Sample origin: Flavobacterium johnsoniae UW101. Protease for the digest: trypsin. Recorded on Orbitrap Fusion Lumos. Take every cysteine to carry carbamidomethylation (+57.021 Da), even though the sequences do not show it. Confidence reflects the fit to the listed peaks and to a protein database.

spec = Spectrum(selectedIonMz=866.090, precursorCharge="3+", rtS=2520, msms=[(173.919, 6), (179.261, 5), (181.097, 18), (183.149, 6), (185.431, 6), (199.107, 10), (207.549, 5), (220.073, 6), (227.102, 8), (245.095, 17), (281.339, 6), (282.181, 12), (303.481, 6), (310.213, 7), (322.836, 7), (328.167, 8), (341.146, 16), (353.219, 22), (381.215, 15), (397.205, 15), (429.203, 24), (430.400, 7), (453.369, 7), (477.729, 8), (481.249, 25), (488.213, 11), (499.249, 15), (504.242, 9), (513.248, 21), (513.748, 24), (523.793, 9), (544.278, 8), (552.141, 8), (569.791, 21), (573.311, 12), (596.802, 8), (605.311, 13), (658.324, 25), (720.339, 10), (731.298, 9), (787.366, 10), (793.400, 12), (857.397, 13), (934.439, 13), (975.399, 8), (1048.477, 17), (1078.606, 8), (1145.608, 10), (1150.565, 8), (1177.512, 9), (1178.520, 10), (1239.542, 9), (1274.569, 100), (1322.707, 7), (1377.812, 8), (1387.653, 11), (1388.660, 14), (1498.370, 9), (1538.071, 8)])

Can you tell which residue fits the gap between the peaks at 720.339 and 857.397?
With a residue mass of 137.059, histidine (H) matches the gap of 137.058.

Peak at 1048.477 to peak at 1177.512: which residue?
A difference of 129.035 is observed; it matches glutamate (E), residue mass 129.043.

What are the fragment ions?
381.215 -> y3 +SFK; 544.278 -> y4 +Y; 658.324 -> y5 +N; 787.366 -> y6 +E; 934.439 -> y7 +F; 1048.477 -> y8 +N; 1177.512 -> y9 +E; 1274.569 -> y10 +P; 1387.653 -> y11 +L; 245.095 -> b2 +M[Oxidation]P; 720.339 -> b7; 857.397 -> b8 +H; 429.203 -> b8²⁺; 477.729 -> b9²⁺ +P; 513.248 -> b10²⁺ +A; 569.791 -> b11²⁺ +I; 605.311 -> b12²⁺ +A; 1322.707 -> b13 +L; 181.097 -> b2-CH4SO; 328.167 -> b3-CH4SO; 793.400 -> b8-CH4SO; 504.242 -> b10-H2O²⁺; 1145.608 -> b12-CH4SO; 199.107 -> internal-PE-CO; 227.102 -> internal-PE; 282.181 -> internal-PAI; 341.146 -> internal-PEN; 353.219 -> internal-PAIA; 488.213 -> internal-PENF; 731.298 -> internal-PENFEN; 513.748 -> b10²⁺ iso1; 1178.520 -> y9 iso1; 1388.660 -> y11 iso1

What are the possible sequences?
M[Oxidation]PFSIGAHPAIALPENFENYSFK
Confidence: confident
Alternative assignments: none found